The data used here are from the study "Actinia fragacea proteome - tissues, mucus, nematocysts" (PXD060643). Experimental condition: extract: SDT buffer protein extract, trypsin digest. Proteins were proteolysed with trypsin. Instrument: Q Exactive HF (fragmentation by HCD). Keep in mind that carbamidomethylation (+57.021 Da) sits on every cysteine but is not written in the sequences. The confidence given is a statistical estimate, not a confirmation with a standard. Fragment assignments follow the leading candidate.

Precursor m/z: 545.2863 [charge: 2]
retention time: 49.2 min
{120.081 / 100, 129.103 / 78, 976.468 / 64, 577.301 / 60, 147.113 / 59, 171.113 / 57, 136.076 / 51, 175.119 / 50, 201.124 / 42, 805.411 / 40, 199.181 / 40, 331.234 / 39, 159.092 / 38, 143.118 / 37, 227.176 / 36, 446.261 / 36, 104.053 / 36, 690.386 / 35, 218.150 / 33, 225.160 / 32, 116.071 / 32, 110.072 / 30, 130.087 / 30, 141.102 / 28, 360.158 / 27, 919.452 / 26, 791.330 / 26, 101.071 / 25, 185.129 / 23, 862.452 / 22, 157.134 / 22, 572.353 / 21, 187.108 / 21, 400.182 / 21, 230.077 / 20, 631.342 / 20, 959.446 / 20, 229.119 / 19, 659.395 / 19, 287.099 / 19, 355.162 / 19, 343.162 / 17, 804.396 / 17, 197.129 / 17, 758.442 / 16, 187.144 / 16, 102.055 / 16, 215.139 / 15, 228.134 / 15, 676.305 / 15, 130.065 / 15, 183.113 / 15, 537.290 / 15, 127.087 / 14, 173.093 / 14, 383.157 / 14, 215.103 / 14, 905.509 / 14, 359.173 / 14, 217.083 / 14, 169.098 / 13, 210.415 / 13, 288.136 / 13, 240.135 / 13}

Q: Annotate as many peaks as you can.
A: 104.053 is imm M, 129.103 is y1-H2O, 130.087 is y1-NH3, 143.118 is a2, 147.113 is y1, 171.113 is b2, 201.124 is y2-NH3, 218.150 is y2, 287.099 is int(GND), 331.234 is y3, 343.162 is int(NDL), 360.158 is int(DLM), 383.157 is b4-NH3, 400.182 is b4, 446.261 is y4, 577.301 is y5, 690.386 is y6, 805.411 is y7, 919.452 is y8, 959.446 is y9-NH3, 976.468 is y9

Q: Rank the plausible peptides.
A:
  LGNDLMDLAK (99%)

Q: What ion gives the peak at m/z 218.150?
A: m/z 218.150 corresponds to y2, i.e. the last 2 residues (AK), charge 1+.

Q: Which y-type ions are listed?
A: y1, y2, y3, y4, y5, y6, y7, y8 and y9.